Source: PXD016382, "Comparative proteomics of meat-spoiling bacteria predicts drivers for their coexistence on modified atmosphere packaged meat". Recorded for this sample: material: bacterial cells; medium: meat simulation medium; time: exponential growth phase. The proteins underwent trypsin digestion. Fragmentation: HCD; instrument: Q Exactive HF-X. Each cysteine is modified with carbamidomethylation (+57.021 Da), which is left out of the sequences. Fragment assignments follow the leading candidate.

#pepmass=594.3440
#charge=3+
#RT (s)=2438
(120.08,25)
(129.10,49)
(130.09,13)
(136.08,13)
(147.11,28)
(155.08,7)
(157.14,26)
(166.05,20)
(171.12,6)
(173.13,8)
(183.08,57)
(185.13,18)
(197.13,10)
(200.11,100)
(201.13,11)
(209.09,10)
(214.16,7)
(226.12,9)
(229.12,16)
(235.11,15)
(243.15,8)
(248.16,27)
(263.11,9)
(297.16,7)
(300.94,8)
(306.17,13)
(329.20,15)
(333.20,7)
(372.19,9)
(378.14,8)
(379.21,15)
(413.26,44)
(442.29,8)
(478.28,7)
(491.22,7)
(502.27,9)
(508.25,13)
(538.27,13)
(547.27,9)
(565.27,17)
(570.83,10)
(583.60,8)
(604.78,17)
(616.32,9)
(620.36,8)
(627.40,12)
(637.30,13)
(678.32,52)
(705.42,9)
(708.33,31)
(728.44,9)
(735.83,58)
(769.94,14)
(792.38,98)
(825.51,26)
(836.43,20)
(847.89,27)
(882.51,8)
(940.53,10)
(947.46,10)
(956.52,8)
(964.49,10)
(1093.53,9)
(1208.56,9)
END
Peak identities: 413.26 -> y8^2 | 825.51 -> y8 | 329.20 -> y3 | 769.94 -> y15^2 | 627.40 -> y6 | 940.53 -> y9 | 570.83 -> y11^2 | 226.12 -> b2-NH3 | 705.42 -> y14^2 | 372.19 -> b3 | 442.29 -> y4 | 956.52 -> b9 | 243.15 -> b2 | 620.36 -> y12^2
Proposed sequence: NKEGLVSIDPTGKLPGR
Probability correct: 0.90
Modifications: none
Elemental formula: C77H133N23O25
Monoisotopic mass: 1779.9843 Da
Error: +14.5 ppm
Bonds covered: 9 of 16
Precursor neutral mass: 1780.010 Da
Stretches of unproven order: N1-K2, G4-L5, S7-I8, P10-T11, G12-K13, P15-R17
Probably co-isolated: AQLDFDEQKAEEMTK, charge 3, m/z 594.95; its peaks: 147.11 -> y1 | 200.11 -> b2 | 248.16 -> y2 | 379.21 -> y3 | 508.25 -> y4 | 637.30 -> y5 | 708.33 -> y6 | 836.43 -> y7 | 964.49 -> y8 | 1093.53 -> y9 | 1208.56 -> y10